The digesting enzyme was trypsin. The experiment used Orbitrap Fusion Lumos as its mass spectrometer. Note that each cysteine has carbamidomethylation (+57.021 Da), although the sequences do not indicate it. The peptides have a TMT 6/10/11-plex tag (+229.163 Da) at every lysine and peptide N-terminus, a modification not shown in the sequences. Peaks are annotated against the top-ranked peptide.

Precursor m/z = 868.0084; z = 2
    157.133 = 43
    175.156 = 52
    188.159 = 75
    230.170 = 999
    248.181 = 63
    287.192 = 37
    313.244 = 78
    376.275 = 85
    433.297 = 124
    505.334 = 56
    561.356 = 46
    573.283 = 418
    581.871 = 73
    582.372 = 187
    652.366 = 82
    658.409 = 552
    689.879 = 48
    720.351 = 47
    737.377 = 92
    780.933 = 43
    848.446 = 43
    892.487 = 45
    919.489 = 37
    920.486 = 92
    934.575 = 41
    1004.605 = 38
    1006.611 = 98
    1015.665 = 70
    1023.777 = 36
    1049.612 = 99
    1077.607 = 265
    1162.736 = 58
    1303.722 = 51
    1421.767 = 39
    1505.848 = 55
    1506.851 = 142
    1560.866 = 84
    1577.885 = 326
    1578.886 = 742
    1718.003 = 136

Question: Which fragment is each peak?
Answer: 230.170 [intact tag], 287.192 [b1], 376.275 [y1], 433.297 [y2], 561.356 [y3], 573.283 [b5], 581.871 [y6++], 658.409 [y4], 720.351 [b6], 1015.665 [y5], 1049.612 [a7], 1077.607 [b7], 1162.736 [y6]

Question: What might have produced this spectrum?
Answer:
- GGGGDFKPQGK [99%]

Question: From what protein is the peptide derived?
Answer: Nucleolin (Ncl, P09405), residues 692 to 702.

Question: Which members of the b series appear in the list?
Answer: b1, b5, b6 and b7.